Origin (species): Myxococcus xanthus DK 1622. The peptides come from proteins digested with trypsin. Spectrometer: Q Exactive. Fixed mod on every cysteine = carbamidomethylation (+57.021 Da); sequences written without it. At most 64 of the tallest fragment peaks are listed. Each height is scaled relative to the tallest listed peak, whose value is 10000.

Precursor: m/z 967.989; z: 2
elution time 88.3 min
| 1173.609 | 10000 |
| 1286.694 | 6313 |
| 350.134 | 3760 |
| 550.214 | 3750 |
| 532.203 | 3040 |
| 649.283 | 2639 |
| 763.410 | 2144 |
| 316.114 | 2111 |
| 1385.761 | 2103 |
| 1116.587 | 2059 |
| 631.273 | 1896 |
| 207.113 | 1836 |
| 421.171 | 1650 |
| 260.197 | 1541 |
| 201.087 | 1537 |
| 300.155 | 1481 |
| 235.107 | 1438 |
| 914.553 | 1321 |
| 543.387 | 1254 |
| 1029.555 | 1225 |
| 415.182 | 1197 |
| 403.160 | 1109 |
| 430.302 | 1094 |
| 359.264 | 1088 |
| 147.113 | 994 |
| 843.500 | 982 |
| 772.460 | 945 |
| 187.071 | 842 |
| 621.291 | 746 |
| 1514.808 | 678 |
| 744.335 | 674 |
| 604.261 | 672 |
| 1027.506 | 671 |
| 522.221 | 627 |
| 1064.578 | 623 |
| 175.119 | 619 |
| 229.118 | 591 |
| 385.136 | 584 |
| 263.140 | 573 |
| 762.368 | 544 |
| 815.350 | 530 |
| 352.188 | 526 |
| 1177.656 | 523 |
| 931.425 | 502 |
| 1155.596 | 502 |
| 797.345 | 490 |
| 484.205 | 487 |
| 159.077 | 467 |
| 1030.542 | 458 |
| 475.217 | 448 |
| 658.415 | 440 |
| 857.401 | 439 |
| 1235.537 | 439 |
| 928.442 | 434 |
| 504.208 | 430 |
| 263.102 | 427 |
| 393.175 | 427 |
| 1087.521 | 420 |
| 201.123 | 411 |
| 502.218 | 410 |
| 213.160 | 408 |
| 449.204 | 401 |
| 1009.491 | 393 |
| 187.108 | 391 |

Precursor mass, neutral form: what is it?
Subtract 1.00728 from the m/z and multiply the result by 2: 1933.963 Da.

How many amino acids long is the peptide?
Residues: 19.

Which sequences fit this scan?
SFDAEVIGSDAANDLAVLK
Reliability: confident, 99%

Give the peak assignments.
147.113 y1+
159.077 internal DA-CO
187.071 internal DA
201.087 internal AE
201.123 internal EV-CO
207.113 a2+
213.160 internal VI
229.118 internal EV
235.107 b2+
260.197 y2+
263.102 internal FD
300.155 internal AEV
316.114 internal DAE
350.134 b3+
359.264 y3+
393.175 a4+
403.160 b4-H2O+
415.182 internal DAEV
421.171 b4+
430.302 y4+
522.221 a5+
532.203 b5-H2O+
543.387 y5+
550.214 b5+
621.291 a6+
631.273 b6-H2O+
649.283 b6+
658.415 y6+
762.368 b7+
772.460 y7+
843.500 y8+
1029.555 y10+
1116.587 y11+
1155.596 y12-H2O+
1173.609 y12+
1286.694 y13+
1385.761 y14+
1514.808 y15+